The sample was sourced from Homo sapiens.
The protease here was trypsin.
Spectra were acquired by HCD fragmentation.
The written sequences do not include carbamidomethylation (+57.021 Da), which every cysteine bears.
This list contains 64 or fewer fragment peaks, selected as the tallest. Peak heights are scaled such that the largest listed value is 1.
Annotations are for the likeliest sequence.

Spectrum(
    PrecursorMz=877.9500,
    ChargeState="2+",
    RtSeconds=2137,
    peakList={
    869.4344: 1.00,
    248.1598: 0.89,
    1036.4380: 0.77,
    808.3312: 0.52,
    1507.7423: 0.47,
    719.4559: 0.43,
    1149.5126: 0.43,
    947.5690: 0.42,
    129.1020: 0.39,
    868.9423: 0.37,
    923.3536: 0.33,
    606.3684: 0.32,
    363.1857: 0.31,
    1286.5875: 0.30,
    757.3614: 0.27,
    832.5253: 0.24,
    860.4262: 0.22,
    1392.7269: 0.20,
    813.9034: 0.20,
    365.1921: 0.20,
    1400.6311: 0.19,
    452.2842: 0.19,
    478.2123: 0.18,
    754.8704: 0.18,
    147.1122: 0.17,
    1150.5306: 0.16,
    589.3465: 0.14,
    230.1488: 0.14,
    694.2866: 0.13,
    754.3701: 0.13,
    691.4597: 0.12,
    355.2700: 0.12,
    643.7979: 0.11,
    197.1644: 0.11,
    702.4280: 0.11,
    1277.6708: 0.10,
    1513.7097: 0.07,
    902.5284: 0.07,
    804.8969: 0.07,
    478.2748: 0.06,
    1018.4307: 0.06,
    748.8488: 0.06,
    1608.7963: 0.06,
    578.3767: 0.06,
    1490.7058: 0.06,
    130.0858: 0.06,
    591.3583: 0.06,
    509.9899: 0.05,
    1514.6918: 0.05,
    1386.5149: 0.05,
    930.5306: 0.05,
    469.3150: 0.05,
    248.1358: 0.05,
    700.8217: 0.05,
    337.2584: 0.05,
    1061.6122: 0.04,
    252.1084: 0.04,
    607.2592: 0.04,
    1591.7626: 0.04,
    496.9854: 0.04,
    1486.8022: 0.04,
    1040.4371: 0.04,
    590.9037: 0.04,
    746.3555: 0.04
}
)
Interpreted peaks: 147.1122 (y1 +K); 248.1598 (y2 +T); 363.1857 (y3 +D); 478.2123 (y4 +D); 607.2592 (y5 +E); 694.2866 (y6 +S); 808.3312 (y7 +N); 923.3536 (y8 +D); 1036.4380 (y9 +L); 1149.5126 (y10 +I); 1286.5875 (y11 +H); 643.7979 (y11++); 1400.6311 (y12 +N); 700.8217 (y12++); 1513.7097 (y13 +L); 757.3614 (y13++); 813.9034 (y14++ +L); 355.2700 (b3 +KLL); 469.3150 (b4 +N); 606.3684 (b5 +H); 719.4559 (b6 +I); 832.5253 (b7 +L); 947.5690 (b8 +D); 1061.6122 (b9 +N); 1277.6708 (b11 +SE); 1392.7269 (b12 +D); 1507.7423 (b13 +D); 754.3701 (b13++); 1608.7963 (b14 +T); 804.8969 (b14++); 129.1020 (y1-H2O); 130.0858 (y1-NH3); 230.1488 (y2-H2O); 1018.4307 (y9-H2O); 748.8488 (y13-NH3++); 337.2584 (b3-H2O); 452.2842 (b4-NH3); 589.3465 (b5-NH3); 702.4280 (b6-NH3); 930.5306 (b8-NH3); 1490.7058 (b13-NH3); 1591.7626 (b14-NH3); 578.3767 (a5); 691.4597 (a6); 868.9423 (precursor-H2O++); 869.4344 (precursor-NH3++); 252.1084 (int. NH); 365.1921 (int. LNH); 478.2748 (int. LLNH); 754.8704 (b13++ isotope)
Assignment: KLLNHILDNSEDDTK
Confidence in the match: firm
Close rivals: n/a
Modifications: none | Molecular formula: C74H123N21O28 | Theoretical neutral mass: 1753.8846 Da | Precursor error: +0.5 ppm | Bond coverage: 14 of 14 | Protein: Proteasome activator complex subunit 4 (PSME4, Q14997) | Residues: 874-888 | Taxon: Homo sapiens | Residues the ladder does not order: none